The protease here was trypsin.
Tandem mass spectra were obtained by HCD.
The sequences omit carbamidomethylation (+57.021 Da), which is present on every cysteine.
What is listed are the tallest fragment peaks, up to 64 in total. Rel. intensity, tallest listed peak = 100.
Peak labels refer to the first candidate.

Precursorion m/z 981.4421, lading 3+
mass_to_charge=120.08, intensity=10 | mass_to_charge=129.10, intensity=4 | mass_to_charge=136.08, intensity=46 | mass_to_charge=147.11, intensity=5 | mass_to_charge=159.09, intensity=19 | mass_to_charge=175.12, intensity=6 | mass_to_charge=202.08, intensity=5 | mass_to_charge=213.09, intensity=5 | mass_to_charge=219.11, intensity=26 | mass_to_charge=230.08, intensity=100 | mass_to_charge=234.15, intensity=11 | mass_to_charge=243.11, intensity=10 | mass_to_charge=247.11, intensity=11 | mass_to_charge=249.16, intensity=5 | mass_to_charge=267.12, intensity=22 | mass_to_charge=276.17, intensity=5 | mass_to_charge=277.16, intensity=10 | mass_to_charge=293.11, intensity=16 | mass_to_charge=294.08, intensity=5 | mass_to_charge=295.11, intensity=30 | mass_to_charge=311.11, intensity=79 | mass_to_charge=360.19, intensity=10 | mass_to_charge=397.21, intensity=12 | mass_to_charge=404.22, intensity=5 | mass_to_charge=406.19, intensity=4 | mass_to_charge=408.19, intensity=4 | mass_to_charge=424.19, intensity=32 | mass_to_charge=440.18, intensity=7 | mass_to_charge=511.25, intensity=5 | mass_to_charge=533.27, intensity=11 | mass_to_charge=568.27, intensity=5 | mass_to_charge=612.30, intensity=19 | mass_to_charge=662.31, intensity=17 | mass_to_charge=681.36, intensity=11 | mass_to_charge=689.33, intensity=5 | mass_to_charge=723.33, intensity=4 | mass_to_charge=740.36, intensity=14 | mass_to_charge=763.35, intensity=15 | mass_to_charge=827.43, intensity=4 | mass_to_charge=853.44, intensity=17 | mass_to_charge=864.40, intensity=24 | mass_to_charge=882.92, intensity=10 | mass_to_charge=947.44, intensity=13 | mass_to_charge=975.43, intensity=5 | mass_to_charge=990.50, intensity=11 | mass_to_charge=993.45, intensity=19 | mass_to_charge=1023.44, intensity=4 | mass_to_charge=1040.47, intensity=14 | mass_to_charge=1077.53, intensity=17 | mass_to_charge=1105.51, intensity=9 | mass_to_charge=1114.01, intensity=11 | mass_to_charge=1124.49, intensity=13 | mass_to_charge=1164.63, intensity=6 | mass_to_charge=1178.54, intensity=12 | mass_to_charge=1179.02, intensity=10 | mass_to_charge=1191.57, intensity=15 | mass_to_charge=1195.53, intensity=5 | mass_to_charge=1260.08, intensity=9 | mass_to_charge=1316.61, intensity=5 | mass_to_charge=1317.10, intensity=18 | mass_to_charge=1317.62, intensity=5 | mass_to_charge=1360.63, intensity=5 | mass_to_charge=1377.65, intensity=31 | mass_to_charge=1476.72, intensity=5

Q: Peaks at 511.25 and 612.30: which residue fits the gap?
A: The spacing comes out at 101.05. That corresponds to threonine (T), residue mass 101.05.

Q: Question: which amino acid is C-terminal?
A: The residue is lysine (K).

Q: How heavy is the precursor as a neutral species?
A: It comes to 2941.304 Da, via (m/z − 1.00728) × 3.

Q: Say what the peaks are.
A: y1+ +K = 147.11, y2+ +S = 234.15, y3+ +Y = 397.21, y4+ +N = 511.25, y5+ +T = 612.30, y6+ +Q = 740.36, y7+ +L = 853.44, y8+ +H = 990.50, y9+ +S = 1077.53, y10+ +N = 1191.57, y11+ +W = 1377.65, y11++ = 689.33, y12+ +V = 1476.72, y15++ +NSS = 882.92, y16++ +E = 947.44, y17++ +W = 1040.47, y18++ +F = 1114.01, y19++ +E = 1178.54, y21++ +IY = 1316.61, b2+ +YM[+15.9949] = 311.11, b3+ +I = 424.19, y1-H2O+ = 129.10, y6-NH3+ = 723.33, y11-NH3+ = 1360.63, b2-CH4SO+ = 247.11, b3-CH4SO+ = 360.19, parent-H2O+++ = 975.43, internal-NS = 202.08, internal-IY-CO = 249.16, internal-IY = 277.16, internal-YE = 293.11, internal-IYE = 406.19, internal-YEF = 440.18, Imm-F = 120.08, Imm-Y = 136.08, Imm-W = 159.09

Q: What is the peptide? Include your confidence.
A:
- YM[+15.9949]IYEFWENSSVWNSHLQTNYSK | confident

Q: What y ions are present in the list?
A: y1, y2, y3, y4, y5, y6, y7, y8, y9, y10, y11, y12, y15, y16, y17, y18, y19 and y21.

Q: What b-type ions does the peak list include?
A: b2 and b3.